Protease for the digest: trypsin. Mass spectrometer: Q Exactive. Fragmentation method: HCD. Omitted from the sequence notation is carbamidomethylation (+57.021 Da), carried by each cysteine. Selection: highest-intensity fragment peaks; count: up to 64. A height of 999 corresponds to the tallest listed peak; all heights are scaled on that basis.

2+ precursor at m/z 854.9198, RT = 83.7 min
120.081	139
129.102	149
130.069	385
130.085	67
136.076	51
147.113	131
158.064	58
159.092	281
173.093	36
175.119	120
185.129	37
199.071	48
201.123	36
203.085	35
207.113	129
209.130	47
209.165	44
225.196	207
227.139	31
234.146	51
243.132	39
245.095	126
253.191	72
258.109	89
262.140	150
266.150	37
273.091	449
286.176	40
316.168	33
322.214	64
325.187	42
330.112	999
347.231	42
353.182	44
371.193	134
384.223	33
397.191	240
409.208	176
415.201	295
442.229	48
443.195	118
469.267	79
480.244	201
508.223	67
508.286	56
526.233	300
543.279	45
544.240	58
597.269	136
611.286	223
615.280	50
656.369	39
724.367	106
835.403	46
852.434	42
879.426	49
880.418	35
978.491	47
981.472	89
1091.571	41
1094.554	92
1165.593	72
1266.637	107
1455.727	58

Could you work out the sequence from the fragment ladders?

With m/z 854.9198 and charge 2+, the precursor has a neutral mass of 1707.825 Da.

y series from the C-terminal end, starting value H2O + H+ (19.018):
y1 147.113: +128.095 = K
y2 262.140: +115.027 = D
y3 409.208: +147.068 = F
y4 480.244: +71.036 = A
y5 611.286: +131.042 = M
y6 724.367: +113.081 = L/I
y7 852.434: +128.067 = Q
y8 981.472: +129.038 = E
y9 1094.554: +113.082 = L/I
y10 1165.593: +71.039 = A
y11 1266.637: +101.044 = T
MH+ minus the last y ion: 442.20 = an unread stretch

b series read N-terminus first; origin at a proton (1.007):
b1 158.064: +157.057 = M with the terminal +26.02
b2 273.091: +115.027 = D
b3 330.112: +57.021 = G
b4 443.195: +113.083 = L/I
b5 544.240: +101.045 = T
b6 615.280: +71.040 = A

The peptide in the match is [+26.0157]-MDGLTALEQIMAFDK, at 1707.821 Da by calculation. Caveat: nothing in these steps tells L from I.

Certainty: 0.90
Explained peaks: 147.113 (y1+), 262.140 (y2+), 409.208 (y3+), 480.244 (y4+), 611.286 (y5+), 724.367 (y6+), 852.434 (y7+), 981.472 (y8+), 1094.554 (y9+), 1165.593 (y10+), 1266.637 (y11+), 158.064 (b1+), 273.091 (b2+), 330.112 (b3+), 443.195 (b4+), 544.240 (b5+), 615.280 (b6+), 129.102 (y1-H2O+), 130.085 (y1-NH3+), 835.403 (y7-NH3+), 526.233 (b5-H2O+), 597.269 (b6-H2O+), 130.069 (a1+), 245.095 (a2+), 415.201 (a4+), 173.093 (int(TA)), 185.129 (int(AL)), 203.085 (int(MA)), 243.132 (int(LE)), 258.109 (int(EQ)), 286.176 (int(LTA)), 316.168 (int(IMA)), 353.182 (int(LEQ-H2O)), 371.193 (int(LEQ)), 442.229 (int(ALEQ)), 120.081 (Imm-F)